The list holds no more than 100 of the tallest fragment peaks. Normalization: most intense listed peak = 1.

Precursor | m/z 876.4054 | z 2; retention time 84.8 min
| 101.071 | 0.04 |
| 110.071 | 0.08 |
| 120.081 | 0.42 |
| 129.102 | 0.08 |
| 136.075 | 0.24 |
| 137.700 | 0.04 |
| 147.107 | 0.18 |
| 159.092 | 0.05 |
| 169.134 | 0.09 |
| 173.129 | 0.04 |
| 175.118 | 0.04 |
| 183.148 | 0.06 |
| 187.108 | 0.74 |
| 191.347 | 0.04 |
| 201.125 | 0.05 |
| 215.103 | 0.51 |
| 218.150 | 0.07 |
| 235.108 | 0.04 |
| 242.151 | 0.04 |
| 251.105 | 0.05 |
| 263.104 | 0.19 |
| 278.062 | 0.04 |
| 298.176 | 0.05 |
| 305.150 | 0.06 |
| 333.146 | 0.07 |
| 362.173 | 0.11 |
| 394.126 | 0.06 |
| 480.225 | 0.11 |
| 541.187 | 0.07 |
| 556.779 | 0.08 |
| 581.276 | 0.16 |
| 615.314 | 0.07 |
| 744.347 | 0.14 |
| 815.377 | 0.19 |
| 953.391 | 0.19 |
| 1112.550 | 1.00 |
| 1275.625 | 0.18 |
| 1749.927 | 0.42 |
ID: DVFDYPSLAYTMMAK
Match probability: 0.99
Other possibilities: none close
Calculated mass: 1750.7946 Da
Intensity explained: 72%
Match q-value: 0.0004
Observed mass: 1750.796 Da
Order not fixed by the main ion series: D1-V2, P6-L8, A14-K15
Fragment assignments: y2 218.150, y4 480.225, y5 581.276, y6 744.347, y7 815.377, y10 1112.550, y10(2+) 556.779, y11 1275.625, b2 215.103, b3 362.173, y1-H2O 129.102, y2-NH3 201.125, a2 187.108, int(AY) 235.108, int(FD) 263.104, int(PSL) 298.176, immonium F 120.081, immonium Y 136.075

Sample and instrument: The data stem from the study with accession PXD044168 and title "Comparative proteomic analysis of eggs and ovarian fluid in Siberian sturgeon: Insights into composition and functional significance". Source organism: Acipenser baerii. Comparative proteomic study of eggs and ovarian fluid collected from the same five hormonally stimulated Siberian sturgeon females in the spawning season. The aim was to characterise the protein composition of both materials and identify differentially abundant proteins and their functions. The proteins had been digested by trypsin. Spectra were acquired on Orbitrap Exploris 480.